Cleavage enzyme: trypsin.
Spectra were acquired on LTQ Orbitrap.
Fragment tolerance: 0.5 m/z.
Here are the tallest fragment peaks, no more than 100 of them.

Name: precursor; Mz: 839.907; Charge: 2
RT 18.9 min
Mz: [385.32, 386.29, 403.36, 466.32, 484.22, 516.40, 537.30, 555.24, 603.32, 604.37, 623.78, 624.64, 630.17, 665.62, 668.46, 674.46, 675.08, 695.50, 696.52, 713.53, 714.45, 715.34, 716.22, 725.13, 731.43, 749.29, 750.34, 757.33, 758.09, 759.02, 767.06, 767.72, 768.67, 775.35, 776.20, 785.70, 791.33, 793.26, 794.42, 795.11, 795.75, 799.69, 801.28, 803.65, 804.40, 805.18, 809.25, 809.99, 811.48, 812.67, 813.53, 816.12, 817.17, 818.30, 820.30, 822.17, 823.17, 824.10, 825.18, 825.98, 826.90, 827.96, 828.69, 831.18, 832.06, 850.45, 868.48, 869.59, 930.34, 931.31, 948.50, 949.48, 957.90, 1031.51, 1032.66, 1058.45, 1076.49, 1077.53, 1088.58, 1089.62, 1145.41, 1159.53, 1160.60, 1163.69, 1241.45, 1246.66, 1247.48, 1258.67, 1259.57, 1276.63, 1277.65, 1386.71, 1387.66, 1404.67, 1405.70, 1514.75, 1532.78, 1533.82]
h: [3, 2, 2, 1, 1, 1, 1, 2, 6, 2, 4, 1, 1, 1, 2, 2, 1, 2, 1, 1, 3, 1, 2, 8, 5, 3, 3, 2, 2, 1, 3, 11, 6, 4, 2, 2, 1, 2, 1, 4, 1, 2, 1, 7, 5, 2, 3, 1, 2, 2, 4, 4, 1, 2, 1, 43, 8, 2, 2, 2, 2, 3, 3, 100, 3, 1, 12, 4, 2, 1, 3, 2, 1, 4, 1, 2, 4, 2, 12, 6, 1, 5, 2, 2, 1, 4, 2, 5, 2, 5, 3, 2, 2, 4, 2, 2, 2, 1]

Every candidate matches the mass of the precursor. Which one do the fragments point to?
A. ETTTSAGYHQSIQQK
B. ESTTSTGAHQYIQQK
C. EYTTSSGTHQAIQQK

Select A (ETTTSAGYHQSIQQK). Totals of matched b and y ions: 21 for A, 9 for B and 11 for C.

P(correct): 0.99
Marked peaks: precursor-H2O²⁺ 831.18; y9 1088.58; y7 868.48; y13²⁺ 725.13; y9 isotope 1089.62; y5 603.32; b12-H2O 1258.67; y6 731.43; b12 1276.63; y10 1159.53; b10 1076.49; b13 1404.67; y7 isotope 869.59; y11 1246.66; y8 1031.51; y6-NH3 714.45; b12 isotope 1277.65; b9 948.50; y3-H2O 385.32; y10 isotope 1160.60; y12²⁺ 674.46; y11 isotope 1247.48; y5 isotope 604.37; b13 isotope 1405.70; b9 isotope 949.48; b10 isotope 1077.53; y6-NH3 isotope 715.34; y8 isotope 1032.66